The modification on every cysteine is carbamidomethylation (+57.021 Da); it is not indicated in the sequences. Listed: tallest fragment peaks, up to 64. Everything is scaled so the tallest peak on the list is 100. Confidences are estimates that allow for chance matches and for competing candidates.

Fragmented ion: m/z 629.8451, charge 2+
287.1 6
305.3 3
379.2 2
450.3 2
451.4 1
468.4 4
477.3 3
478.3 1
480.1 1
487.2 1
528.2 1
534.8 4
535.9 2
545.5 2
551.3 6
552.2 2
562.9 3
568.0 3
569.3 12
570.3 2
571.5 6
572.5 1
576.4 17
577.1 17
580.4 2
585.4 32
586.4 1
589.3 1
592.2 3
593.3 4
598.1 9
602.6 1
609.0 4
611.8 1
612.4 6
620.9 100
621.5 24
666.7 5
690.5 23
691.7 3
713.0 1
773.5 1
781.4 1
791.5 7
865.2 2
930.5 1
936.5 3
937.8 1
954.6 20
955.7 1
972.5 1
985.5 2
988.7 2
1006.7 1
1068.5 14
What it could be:
#1 ILNHLVTYNTA (0.99)
Formula: C57H91N15O17; Monoisotopic mass: 1257.6717 Da; Explained intensity: 66%; Bond coverage: 5 of 10; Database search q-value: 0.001
Assigned peaks: y3-H2O (287.1); y3 (305.3); y4 (468.4); y5-H2O (551.3); y5 (569.3); y5 13C (570.3); b10-H2O^2 (576.4); b10^2 (585.4); precursor-H2O^2 (620.9); b6 (690.5); b6 13C (691.7); b7 (791.5); b8-H2O (936.5); b8 (954.6); b8 13C (955.7); b9 (1068.5)

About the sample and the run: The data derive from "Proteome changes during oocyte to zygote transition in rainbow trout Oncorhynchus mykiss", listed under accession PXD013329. The origin of the sample is Oncorhynchus mykiss. The study measures proteome changes in rainbow trout eggs across the oocyte-to-zygote transition using label-free quantification. Eggs from six females were sampled unfertilized and at 50 min, 200 min and 15 h after fertilization. Sample details: material: egg; extract: 1% SDS lysate, in-gel trypsin digest. The enzyme used for digestion was trypsin. The fragmentation method was CID, and the measurements were made on LTQ Orbitrap Elite. The fragment scans are low resolution (about ±0.5 m/z).